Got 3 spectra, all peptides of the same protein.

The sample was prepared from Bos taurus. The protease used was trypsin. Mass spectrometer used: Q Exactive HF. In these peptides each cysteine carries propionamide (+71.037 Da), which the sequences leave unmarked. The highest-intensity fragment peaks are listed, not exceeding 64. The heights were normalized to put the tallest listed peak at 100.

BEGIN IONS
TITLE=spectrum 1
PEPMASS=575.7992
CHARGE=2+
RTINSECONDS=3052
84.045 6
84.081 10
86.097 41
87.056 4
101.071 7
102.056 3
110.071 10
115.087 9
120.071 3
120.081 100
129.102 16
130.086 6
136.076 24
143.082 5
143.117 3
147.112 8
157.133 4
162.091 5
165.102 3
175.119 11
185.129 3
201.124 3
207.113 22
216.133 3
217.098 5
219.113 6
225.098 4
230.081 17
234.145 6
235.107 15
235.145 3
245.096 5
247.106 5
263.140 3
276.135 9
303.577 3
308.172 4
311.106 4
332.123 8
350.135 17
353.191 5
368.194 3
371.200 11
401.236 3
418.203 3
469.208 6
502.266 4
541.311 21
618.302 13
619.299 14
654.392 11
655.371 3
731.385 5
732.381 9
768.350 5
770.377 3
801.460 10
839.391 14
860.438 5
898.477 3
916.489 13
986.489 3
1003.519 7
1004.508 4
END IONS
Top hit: FSDFLGLHSK
Certainty: 99%
Ion assignments: imm K-NH3 at 84.081 | imm L/I at 86.097 | imm H at 110.071 | imm F at 120.081 | y1-H2O at 129.102 | y1-NH3 at 130.086 | y1 at 147.112 | a2 at 207.113 | y2-H2O at 216.133 | b2-H2O at 217.098 | int HS at 225.098 | y2 at 234.145 | b2 at 235.107 | int GLH at 308.172 | b3-H2O at 332.123 | b3 at 350.135 | y3-H2O at 353.191 | y3 at 371.200 | y7++ at 401.236 | y9++ at 502.266 | y5 at 541.311 | y6 at 654.392 | y7 at 801.460 | y8-H2O at 898.477 | y8 at 916.489 | y9 at 1003.519

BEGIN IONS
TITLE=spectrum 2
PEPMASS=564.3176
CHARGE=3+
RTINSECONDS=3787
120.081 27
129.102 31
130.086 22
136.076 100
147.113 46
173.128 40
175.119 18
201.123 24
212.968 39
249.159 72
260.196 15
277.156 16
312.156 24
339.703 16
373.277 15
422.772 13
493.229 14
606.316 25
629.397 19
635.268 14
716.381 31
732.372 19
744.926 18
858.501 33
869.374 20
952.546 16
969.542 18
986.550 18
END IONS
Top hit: YLESLVQTQQQLIK
Certainty: 99%
Ion assignments: y1-H2O at 129.102 | y1-NH3 at 130.086 | imm Y at 136.076 | y1 at 147.113 | int SL-CO at 173.128 | int SL at 201.123 | a2 at 249.159 | y2 at 260.196 | b2 at 277.156 | y3 at 373.277 | b4 at 493.229 | b5 at 606.316 | y5 at 629.397 | y7 at 858.501 | y8-NH3 at 969.542 | y8 at 986.550

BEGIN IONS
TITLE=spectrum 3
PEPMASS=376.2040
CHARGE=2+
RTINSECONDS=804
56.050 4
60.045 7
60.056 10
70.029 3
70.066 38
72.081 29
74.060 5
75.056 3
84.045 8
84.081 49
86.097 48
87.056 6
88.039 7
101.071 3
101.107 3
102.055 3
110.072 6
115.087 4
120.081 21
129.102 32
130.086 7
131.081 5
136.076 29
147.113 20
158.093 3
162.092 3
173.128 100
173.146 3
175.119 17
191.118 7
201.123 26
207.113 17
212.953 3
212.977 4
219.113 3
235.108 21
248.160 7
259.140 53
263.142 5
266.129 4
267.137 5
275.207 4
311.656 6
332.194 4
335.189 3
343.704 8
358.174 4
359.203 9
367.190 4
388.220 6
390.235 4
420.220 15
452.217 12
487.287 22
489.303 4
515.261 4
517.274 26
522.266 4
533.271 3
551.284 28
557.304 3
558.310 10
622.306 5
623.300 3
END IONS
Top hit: SIVGM(ox)TK
Certainty: 95%
Ion assignments: a1 at 60.045 | imm V at 72.081 | imm T at 74.060 | imm K-NH3 at 84.081 | imm L/I at 86.097 | imm K at 101.107 | y1-H2O at 129.102 | y1-NH3 at 130.086 | y1 at 147.113 | a2 at 173.128 | b2 at 201.123 | y2 at 248.160 | y4-CH4SO at 388.220 | y4 at 452.217 | y5-CH4SO at 487.287 | y5-H2O at 533.271 | y5 at 551.284

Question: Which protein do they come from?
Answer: Sorting nexin-2 (SNX2, Q2TBW7).

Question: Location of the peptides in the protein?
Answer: FSDFLGLHSK (184-193), SIVGMTK (212-218), YLESLVQTQQQLIK (493-506).

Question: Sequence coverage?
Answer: Sequence coverage: 31/519 residues, 6%.